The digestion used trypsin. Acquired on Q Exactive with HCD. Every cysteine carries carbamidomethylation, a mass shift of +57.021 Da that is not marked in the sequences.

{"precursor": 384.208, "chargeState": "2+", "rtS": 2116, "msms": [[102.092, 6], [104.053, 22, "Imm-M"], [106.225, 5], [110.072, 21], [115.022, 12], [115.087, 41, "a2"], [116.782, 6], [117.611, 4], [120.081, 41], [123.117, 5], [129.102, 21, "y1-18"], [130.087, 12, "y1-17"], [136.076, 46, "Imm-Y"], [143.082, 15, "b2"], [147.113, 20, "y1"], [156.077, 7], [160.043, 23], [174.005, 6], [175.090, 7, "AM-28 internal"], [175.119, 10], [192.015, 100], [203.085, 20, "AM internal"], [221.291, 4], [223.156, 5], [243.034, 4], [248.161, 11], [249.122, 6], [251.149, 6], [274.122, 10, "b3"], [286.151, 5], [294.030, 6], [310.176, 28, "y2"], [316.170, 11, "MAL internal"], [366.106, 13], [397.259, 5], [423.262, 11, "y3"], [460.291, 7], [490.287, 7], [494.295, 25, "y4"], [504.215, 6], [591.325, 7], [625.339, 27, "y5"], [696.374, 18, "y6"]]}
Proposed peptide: AAMALYK 99%
Modified residues: none; Chemical formula: C35H58N8O9S; Intensity explained: 50%; Bond coverage: 6 of 6; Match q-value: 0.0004; Measured neutral mass: 766.401 Da